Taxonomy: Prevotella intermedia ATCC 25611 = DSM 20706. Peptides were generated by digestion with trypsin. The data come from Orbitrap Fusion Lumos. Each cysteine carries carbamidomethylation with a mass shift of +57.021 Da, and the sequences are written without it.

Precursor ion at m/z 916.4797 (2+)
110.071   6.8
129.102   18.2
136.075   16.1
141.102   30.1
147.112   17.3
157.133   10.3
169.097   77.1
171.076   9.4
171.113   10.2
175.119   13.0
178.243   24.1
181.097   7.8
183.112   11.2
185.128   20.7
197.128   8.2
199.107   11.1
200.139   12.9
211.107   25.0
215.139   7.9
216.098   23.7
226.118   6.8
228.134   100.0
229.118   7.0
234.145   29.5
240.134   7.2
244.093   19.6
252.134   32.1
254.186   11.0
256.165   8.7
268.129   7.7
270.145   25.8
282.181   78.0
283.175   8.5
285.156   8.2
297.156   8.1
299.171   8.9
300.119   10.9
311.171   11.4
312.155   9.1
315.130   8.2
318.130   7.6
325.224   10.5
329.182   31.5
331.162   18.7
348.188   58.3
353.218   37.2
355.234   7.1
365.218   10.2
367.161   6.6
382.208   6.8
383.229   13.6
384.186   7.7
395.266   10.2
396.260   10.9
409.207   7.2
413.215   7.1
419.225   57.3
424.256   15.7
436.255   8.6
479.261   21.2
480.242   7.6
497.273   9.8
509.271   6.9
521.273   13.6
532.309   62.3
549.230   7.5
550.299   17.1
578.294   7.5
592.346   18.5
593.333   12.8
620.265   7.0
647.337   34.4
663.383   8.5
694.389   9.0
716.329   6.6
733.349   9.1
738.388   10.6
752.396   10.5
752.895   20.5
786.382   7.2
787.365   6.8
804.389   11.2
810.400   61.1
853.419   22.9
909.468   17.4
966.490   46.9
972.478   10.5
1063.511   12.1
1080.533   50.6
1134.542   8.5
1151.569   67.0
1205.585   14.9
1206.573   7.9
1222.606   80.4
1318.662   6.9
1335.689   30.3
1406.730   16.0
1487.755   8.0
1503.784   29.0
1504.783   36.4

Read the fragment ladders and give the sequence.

Precursor m/z = 916.4797, charge = 2+, neutral mass = 1830.945 Da.

y series (read from the C-terminus; start 19.018, water plus a proton):
y1 147.112: +128.094 = K
y2 234.145: +87.033 = S
y3 348.188: +114.043 = N
y4 419.225: +71.037 = A
y5 532.309: +113.084 = L/I
y6 647.337: +115.028 = D
y7 810.400: +163.063 = Y
y8 909.468: +99.068 = V
y9 966.490: +57.022 = G
y10 1080.533: +114.043 = N
y11 1151.569: +71.036 = A
y12 1222.606: +71.037 = A
y13 1335.689: +113.083 = L/I
y14 1406.730: +71.041 = A
y15 1503.784: +97.054 = P
Intact peptide (MH+) less the final y ion: 328.17 = a gap (residues unknown)

b-ion ladder, read starting at the N-terminus, from a single proton (1.007):
b2 228.134: +227.127 = a gap that may be A + R, or L/I + N, or Q + V (this step gives no order)
b3 329.182: +101.048 = T
b5 497.273: +168.091 = a gap that may be A + P (this step gives no order)

From these steps alone: [227.127 Da]TPALAANGVYDLANSK. Any L could be I.

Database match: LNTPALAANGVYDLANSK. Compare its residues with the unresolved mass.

LN weighs 227.127, for the gap of 227.127.
Peptide mass: 1830.948 Da (calculated).

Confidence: 0.99
Assignments: y1-H2O 129.102; immonium Y 136.075; int PA-CO 141.102; y1 147.112; int AL-CO 157.133; int PA 169.097; int TP-CO 171.113; int TP-H2O 181.097; int AL 185.128; int TP 199.107; a2 200.139; b2-NH3 211.107; int NT 216.098; b2 228.134; int DL 229.118; y2 234.145; int TPA-H2O 252.134; int ALA 256.165; int TPA 270.145; int PAL 282.181; int LAN 299.171; b3-H2O 311.171; b3-NH3 312.155; b3 329.182; y3-NH3 331.162; y3 348.188; int PALA 353.218; int TPAL 383.229; int NTPA 384.186; b4-NH3 409.207; y4 419.225; int PALAA 424.256; b5-H2O 479.261; b5-NH3 480.242; b5 497.273; y5 532.309; b6-H2O 592.346; b6-NH3 593.333; y6 647.337; b7-H2O 663.383; y15(2+) 752.396; y7 810.400; y8 909.468; y9 966.490; y10-NH3 1063.511; y10 1080.533; y11-NH3 1134.542; y11 1151.569; y12-NH3 1205.585; y12 1222.606; y13-NH3 1318.662; y13 1335.689; y14 1406.730; y15 1503.784; y15 M+1 1504.783